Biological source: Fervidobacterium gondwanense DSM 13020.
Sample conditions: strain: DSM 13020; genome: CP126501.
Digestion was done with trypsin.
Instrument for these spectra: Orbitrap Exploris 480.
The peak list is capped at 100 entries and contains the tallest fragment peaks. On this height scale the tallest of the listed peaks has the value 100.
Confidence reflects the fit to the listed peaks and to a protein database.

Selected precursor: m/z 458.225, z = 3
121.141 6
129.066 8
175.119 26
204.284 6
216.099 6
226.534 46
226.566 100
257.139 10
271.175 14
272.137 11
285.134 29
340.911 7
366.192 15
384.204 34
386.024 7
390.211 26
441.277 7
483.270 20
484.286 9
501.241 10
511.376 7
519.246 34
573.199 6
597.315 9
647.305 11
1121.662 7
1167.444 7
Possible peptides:
* HFVVNEQETNR: 99%
Explained intensity: 50%
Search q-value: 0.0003
Measured neutral mass: 1371.653 Da
Matched peaks: 175.12 = y1 | 390.21 = y3 | 519.25 = y4 | 647.31 = y5 | 285.13 = b2 | 384.20 = b3 | 483.27 = b4 | 597.32 = b5 | 272.14 = y2-NH3 | 501.24 = y4-H2O | 366.19 = b3-H2O | 257.14 = a2 | 216.10 = internal TN